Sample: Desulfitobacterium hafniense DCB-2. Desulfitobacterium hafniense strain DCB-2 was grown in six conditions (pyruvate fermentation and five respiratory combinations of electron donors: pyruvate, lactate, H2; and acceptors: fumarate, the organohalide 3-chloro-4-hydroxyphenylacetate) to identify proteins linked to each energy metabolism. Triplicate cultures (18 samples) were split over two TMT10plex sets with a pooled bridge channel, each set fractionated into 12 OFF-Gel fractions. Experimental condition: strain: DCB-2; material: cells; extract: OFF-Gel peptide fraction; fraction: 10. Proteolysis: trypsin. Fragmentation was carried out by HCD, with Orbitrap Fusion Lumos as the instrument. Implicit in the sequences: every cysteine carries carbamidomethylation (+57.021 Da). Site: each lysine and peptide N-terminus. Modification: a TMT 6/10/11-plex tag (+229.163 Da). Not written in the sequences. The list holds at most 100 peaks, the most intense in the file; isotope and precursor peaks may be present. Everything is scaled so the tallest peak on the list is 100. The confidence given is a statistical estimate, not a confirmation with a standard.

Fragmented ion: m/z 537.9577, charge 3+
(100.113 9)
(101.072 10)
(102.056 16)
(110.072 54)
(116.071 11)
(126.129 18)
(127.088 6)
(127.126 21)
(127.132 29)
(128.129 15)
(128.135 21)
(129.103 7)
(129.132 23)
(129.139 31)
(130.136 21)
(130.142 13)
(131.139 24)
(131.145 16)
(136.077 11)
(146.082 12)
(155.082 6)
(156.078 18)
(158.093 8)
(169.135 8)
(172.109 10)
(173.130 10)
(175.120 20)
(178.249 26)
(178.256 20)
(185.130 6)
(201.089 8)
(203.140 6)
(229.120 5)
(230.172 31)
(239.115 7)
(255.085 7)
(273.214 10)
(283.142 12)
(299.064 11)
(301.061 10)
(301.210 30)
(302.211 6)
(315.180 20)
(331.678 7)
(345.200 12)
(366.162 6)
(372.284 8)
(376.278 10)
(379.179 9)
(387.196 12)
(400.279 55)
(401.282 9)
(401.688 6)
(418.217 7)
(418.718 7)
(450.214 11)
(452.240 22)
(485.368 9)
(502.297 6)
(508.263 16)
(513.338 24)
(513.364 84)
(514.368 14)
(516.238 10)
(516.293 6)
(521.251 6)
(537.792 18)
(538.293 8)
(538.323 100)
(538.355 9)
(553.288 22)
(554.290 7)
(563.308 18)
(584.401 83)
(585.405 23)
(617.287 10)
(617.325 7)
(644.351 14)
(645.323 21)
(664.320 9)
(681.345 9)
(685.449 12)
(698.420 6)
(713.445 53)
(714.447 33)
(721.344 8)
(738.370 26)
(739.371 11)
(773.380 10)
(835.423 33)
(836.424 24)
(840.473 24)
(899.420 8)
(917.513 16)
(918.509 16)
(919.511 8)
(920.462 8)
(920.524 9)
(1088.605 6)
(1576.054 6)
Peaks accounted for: 175.120 y1 | 379.179 y3 | 516.238 y4 | 617.287 y5 | 401.688 y7(2+) | 899.420 y8 | 450.214 y8(2+) | 301.210 b1 | 400.279 b2 | 513.364 b3 | 584.401 b4 | 713.445 b5 | 158.093 y1-NH3 | 315.180 y3-CH4SO | 452.240 y4-CH4SO | 553.288 y5-CH4SO | 681.345 y6-CH4SO | 738.370 y7-CH4SO | 835.423 y8-CH4SO | 418.217 y8-CH4SO(2+) | 273.214 a1 | 372.284 a2 | 485.368 a3 | 685.449 a5 | 283.142 internal PGQ | 521.251 internal PGQTH | 101.072 imm. Q | 102.056 imm. E | 110.072 imm. H | 230.172 tag ion | 126.129 reporter ion | 127.126 reporter ion | 127.132 reporter ion | 128.129 reporter ion | 128.135 reporter ion | 129.132 reporter ion | 129.139 reporter ion | 130.136 reporter ion | 130.142 reporter ion | 131.139 reporter ion | 131.145 reporter ion | 302.211 b1 iso1 | 401.282 b2 iso1 | 418.718 y8-CH4SO(2+) iso1 | 514.368 b3 iso1 | 554.290 y5-CH4SO iso1 | 585.405 b4 iso1 | 714.447 b5 iso1 | 739.371 y7-CH4SO iso1 | 836.424 y8-CH4SO iso1
Best hit: AVLAEPGQTHGM(ox)R - near certain, 99%
Formula: C65[13C]4H115N20[15N]O21S
Error: +6.9 ppm
Explained intensity: 63%
Backbone bonds with an ion: 10 of 12
Protein: Cupin 2 conserved barrel domain protein (Dhaf_4381, B8FVI4)
Protein positions: 80-92
Specificity: one end was not made by the enzyme